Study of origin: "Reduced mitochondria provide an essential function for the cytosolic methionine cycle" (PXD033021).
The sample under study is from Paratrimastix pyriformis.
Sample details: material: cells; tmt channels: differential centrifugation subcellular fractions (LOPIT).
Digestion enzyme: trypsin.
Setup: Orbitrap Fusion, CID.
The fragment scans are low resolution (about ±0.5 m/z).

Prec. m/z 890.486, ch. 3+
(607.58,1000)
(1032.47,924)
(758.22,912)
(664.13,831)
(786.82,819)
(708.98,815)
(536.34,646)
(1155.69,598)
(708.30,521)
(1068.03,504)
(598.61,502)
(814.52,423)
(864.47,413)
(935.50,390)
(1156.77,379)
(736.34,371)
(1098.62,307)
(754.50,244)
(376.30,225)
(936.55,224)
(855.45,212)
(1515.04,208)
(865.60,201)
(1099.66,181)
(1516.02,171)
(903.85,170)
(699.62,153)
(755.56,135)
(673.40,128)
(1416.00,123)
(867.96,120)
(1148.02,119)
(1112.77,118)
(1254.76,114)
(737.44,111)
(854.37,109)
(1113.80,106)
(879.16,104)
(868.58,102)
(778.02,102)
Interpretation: [TMT6plex]-AINLLTSGLTMAVGYAQEAC[Carbamidomethyl]K[TMT6plex] (prob. 0.99)
Modifications: a TMT 6/10/11-plex tag on the N-terminus, carbamidomethylation on C20 and a TMT 6/10/11-plex tag on K21
Calculated mass: 2668.4334 Da
Share of listed intensity explained: 85%
From protein: Uncharacterized protein (PAPYR_6241, A0ABQ8UKW1)
Residues: 36-56
Precursor neutral mass: 2668.436 Da
Fragment ions: {"b10^2": 607.58, "b18^2": 1032.47, "b13^2": 758.22, "b11-18^2": 664.13, "b14^2": 786.82, "y2": 536.34, "y8": 1155.69, "b12^2": 708.30, "b19^2": 1068.03, "b10-18^2": 598.61, "y5": 864.47, "y6": 935.50, "y8 13C": 1156.77, "y4": 736.34, "y7": 1098.62, "b5": 754.50, "y1": 376.30, "y6 13C": 936.55, "b6 or y14-18^2": 855.45, "b13": 1515.04, "y5 13C": 865.60, "y7 13C": 1099.66, "b13 13C": 1516.02, "b16^2": 903.85, "b12-18^2": 699.62, "b5 13C": 755.56, "b15^2": 867.96, "b20^2": 1148.02, "b9": 1112.77, "y9": 1254.76, "y4 13C": 737.44}